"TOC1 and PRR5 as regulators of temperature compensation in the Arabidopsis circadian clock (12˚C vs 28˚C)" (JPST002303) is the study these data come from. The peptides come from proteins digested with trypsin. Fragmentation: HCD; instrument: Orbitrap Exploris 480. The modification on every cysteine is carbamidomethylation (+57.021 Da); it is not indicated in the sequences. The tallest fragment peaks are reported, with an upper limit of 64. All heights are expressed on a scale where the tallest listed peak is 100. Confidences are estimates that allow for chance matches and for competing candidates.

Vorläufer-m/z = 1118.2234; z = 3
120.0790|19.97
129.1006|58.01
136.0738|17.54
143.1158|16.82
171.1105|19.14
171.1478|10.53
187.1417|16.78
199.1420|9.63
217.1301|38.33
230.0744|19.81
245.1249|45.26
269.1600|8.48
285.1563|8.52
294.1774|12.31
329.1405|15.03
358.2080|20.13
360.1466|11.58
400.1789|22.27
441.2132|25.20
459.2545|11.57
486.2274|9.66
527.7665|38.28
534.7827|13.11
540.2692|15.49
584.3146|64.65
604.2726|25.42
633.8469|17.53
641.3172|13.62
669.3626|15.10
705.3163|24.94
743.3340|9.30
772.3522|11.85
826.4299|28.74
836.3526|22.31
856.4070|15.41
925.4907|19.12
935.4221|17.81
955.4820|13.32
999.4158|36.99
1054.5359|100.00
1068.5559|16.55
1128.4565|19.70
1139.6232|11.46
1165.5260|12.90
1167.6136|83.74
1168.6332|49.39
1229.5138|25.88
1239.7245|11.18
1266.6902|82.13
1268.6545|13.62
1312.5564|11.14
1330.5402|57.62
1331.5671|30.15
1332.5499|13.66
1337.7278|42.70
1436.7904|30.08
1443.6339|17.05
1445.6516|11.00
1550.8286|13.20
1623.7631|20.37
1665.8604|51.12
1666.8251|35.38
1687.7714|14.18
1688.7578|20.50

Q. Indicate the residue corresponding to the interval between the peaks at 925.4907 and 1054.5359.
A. The step is 129.0452; glutamate (E) has residue mass 129.0426 and matches it.

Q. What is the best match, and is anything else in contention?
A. VVLQRDDVELVAVNDPFITTEYMTYM[+15.9949]FK
ID confidence: very high
Other contenders: none

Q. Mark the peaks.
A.
120.0790,Imm-F
129.1006,y1-H2O
136.0738,Imm-Y
143.1158,int(VA-CO)
171.1105,int(VA)
171.1478,a2
199.1420,b2
217.1301,int(PF-CO)
230.0744,int(ND)
245.1249,int(PF)
294.1774,y2
329.1405,int(VND)
358.2080,int(PFI)
400.1789,int(AVND)
441.2132,y3
459.2545,int(PFIT)
486.2274,int(RDDV)
527.7665,b9++
584.3146,b10++
604.2726,y4
633.8469,b11++
641.3172,y5-CH4SO
669.3626,b12++
705.3163,y5
826.4299,b7
836.3526,y6
925.4907,b8
935.4221,y7-CH4SO
955.4820,b17++
999.4158,y7
1054.5359,b9
1128.4565,y8
1139.6232,a10
1167.6136,b10
1229.5138,y9
1266.6902,b11
1312.5564,y10-H2O
1330.5402,y10
1337.7278,b12
1436.7904,b13
1443.6339,y11
1550.8286,b14
1623.7631,y13-CH4SO
1665.8604,b15
1687.7714,y13